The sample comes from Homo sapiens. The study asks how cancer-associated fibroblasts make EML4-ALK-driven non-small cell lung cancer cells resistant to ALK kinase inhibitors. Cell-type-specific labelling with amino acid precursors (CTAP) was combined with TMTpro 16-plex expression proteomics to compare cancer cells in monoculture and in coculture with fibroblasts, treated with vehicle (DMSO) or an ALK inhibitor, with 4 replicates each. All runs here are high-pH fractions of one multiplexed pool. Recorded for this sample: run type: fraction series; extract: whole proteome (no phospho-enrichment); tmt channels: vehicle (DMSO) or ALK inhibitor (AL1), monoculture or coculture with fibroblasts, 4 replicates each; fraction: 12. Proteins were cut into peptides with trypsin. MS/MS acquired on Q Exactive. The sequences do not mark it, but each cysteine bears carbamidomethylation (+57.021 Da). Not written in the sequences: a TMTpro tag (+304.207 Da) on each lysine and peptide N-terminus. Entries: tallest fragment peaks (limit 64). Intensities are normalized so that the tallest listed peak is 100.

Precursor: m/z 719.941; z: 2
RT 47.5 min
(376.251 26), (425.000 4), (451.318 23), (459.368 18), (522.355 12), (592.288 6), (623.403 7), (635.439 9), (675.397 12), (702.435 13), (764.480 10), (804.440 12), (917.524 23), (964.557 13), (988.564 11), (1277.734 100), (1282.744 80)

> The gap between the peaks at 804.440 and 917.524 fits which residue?
Spacing 113.084 -> leucine or isoleucine (L/I), residue mass 113.084.

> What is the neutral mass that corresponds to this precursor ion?
1437.867 Da = 2 × (m/z − 1.00728).

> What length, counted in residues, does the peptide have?
8 amino acid residues.

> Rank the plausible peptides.
#1 AVAEELAK: 0.99

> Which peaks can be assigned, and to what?
b1 376.251, y1 451.318, y2 522.355, y3 635.439, b4 675.397, y4 764.480, b5 804.440, b6 917.524, y6 964.557, b7 988.564

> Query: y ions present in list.
y1, y2, y3, y4 and y6.

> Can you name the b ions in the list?
b1, b4, b5, b6 and b7.

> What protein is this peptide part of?
FAST kinase domain-containing protein 4 (TBRG4, Q969Z0), residues 624 to 631.

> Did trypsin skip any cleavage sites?
Zero missed sites.